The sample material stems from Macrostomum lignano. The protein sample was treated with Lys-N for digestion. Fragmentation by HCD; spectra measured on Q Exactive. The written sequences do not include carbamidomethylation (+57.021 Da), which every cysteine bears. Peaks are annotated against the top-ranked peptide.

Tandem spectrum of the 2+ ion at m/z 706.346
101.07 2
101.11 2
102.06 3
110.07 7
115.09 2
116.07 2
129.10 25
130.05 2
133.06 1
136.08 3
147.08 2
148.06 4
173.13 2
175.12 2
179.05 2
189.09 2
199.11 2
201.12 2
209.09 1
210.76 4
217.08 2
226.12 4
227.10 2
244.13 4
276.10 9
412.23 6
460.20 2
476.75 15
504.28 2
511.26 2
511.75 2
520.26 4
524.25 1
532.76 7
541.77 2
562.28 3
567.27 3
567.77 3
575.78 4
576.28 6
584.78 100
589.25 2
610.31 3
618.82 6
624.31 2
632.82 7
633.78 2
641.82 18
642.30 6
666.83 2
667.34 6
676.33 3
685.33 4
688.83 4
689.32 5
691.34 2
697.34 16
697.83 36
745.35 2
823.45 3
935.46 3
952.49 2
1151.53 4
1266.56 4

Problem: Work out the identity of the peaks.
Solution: 148.06 [y1 +E] | 504.28 [y4 +RSL] | 667.34 [y5 +Y] | 823.45 [y6 +R] | 412.23 [y6²⁺] | 952.49 [y7 +E] | 476.75 [y7²⁺] | 584.78 [y9²⁺ +SE] | 642.30 [y10²⁺ +D] | 244.13 [b2 +KD] | 460.20 [b4 +SE] | 589.25 [b5 +E] | 745.35 [b6 +R] | 532.76 [b8²⁺ +YR] | 1151.53 [b9 +S] | 576.28 [b9²⁺] | 632.82 [b10²⁺ +L] | 130.05 [y1-H2O] | 935.46 [y7-NH3] | 575.78 [y9-H2O²⁺] | 1266.56 [y10-NH3] | 633.78 [y10-NH3²⁺] | 226.12 [b2-H2O] | 227.10 [b2-NH3] | 524.25 [b8-NH3²⁺] | 567.27 [b9-H2O²⁺] | 567.77 [b9-NH3²⁺] | 624.31 [b10-NH3²⁺] | 101.11 [a1] | 697.34 [prec-H2O²⁺] | 697.83 [prec-NH3²⁺] | 173.13 [int SL-CO] | 189.09 [int SE-CO] | 201.12 [int SL] | 217.08 [int SE] | 102.06 [imm(E)] | 136.08 [imm(Y)]

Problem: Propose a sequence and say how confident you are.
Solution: KDSEERYRSLE - 0.99

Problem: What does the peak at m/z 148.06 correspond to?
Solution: The peak at m/z 148.06 comes from y1, that is, the last residue (E), charge 1+.